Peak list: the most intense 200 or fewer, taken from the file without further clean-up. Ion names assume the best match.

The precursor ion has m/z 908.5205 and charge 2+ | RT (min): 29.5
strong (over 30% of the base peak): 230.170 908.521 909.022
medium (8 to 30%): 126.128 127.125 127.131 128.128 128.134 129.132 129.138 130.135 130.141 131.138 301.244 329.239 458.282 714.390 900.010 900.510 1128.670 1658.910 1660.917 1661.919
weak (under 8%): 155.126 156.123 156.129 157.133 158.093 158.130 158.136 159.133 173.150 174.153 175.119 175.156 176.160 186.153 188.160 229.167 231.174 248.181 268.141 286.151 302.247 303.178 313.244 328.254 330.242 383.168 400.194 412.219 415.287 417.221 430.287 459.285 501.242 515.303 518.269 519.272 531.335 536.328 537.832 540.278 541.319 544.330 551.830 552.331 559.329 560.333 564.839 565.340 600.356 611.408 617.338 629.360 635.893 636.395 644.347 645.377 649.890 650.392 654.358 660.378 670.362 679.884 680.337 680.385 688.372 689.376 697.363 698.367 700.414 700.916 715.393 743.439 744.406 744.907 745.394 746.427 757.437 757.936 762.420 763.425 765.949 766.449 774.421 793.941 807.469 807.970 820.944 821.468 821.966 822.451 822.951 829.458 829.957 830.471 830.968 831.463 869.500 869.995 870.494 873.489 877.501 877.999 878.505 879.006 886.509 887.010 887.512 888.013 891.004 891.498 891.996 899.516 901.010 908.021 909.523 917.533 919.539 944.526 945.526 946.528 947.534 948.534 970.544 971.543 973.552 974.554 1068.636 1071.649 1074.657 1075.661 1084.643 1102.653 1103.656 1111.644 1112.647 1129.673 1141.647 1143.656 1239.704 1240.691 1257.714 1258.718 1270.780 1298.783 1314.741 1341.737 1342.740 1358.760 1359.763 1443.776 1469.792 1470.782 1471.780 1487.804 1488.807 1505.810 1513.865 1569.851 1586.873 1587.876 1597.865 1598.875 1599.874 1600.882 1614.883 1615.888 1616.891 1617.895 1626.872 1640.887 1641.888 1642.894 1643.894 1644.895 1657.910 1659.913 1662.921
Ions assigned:
m/z 175.119: y1
m/z 303.178: y2
m/z 417.221: y3
m/z 518.269: y4
m/z 617.338: y5
m/z 714.390: y6
m/z 1071.649: y7
m/z 536.328: y7^2
m/z 1128.670: y8
m/z 564.839: y8^2
m/z 1257.714: y9
m/z 629.360: y9^2
m/z 1358.760: y10
m/z 679.884: y10^2
m/z 1487.804: y11
m/z 744.406: y11^2
m/z 329.239: b1
m/z 458.282: b2
m/z 559.329: b3
m/z 688.372: b4
m/z 745.394: b5
m/z 1102.653: b6
m/z 551.830: b6^2
m/z 600.356: b7^2
m/z 1298.783: b8
m/z 649.890: b8^2
m/z 700.414: b9^2
m/z 1513.865: b10
m/z 757.437: b10^2
m/z 821.468: b11^2
m/z 158.093: y1-17
m/z 286.151: y2-17
m/z 400.194: y3-17
m/z 501.242: y4-17
m/z 697.363: y6-17
m/z 1111.644: y8-17
m/z 1239.704: y9-18
m/z 1240.691: y9-17
m/z 1341.737: y10-17
m/z 1469.792: y11-18
m/z 1470.782: y11-17
m/z 541.319: b3-18
m/z 670.362: b4-18
m/z 1084.643: b6-18
m/z 301.244: a1
m/z 430.287: a2
m/z 531.335: a3
m/z 660.378: a4
m/z 1074.657: a6
m/z 1270.780: a8
m/z 899.516: precursor-18^2
m/z 900.010: precursor-17^2
m/z 908.521: precursor^2
m/z 412.219: PVTN internal
m/z 415.287: GK[+229.1629] internal
m/z 540.278: PVTNQ internal
m/z 544.330: EGK[+229.1629] internal
m/z 611.408: GK[+229.1629]PV internal
m/z 645.377: TEGK[+229.1629] internal
m/z 230.170: cleaved tag
m/z 126.128: reporter
m/z 127.125: reporter
m/z 127.131: reporter
m/z 128.128: reporter
m/z 128.134: reporter
m/z 129.132: reporter
m/z 129.138: reporter
m/z 130.135: reporter
m/z 130.141: reporter
m/z 131.138: reporter
m/z 231.174: cleaved tag iso1
m/z 302.247: a1 iso1
m/z 330.242: b1 iso1
m/z 459.285: b2 iso1
m/z 519.272: y4 iso1
m/z 552.331: b6^2 iso1
m/z 560.333: b3 iso1
m/z 565.340: y8^2 iso1
m/z 650.392: b8^2 iso1
m/z 680.385: y10^2 iso1
m/z 689.376: b4 iso1
m/z 698.367: y6-17 iso1
m/z 700.916: b9^2 iso1
m/z 715.393: y6 iso1
m/z 744.907: y11^2 iso1
m/z 757.936: b10^2 iso1
m/z 821.966: b11^2 iso1
m/z 900.510: precursor-17^2 iso1
m/z 901.010: precursor-17^2 iso2
m/z 909.022: precursor^2 iso1
m/z 909.523: precursor^2 iso2
m/z 1075.661: a6 iso1
m/z 1103.656: b6 iso1
m/z 1112.647: y8-17 iso1
m/z 1129.673: y8 iso1
m/z 1258.718: y9 iso1
m/z 1342.740: y10-17 iso1
m/z 1359.763: y10 iso1
m/z 1471.780: y11-17 iso1
m/z 1488.807: y11 iso1
Call: [+229.1629]-VETEGK[+229.1629]PVTNQR
ID confidence: 99%
Formula: C72[13C]8H136N20[15N]2O25
Monoisotopic mass: 1815.0256 Da
Mass error: +0.5 ppm
Explained intensity: 77%
Backbone bonds with an ion: 11 of 11
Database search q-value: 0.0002
Protein match: Bleomycin hydrolase (Dmel\CG1440, X2JEJ0)
Measured neutral mass: 1815.026 Da

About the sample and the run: The biological source of the sample is Drosophila melanogaster. The sample: run type: fraction series; strain: w1118; material: thorax (skeletal muscle), male; mixed conditions: age 1 week and 8 weeks; fraction: 11. Proteolysis: trypsin. Fragment spectra were generated by HCD and measured on Orbitrap Fusion.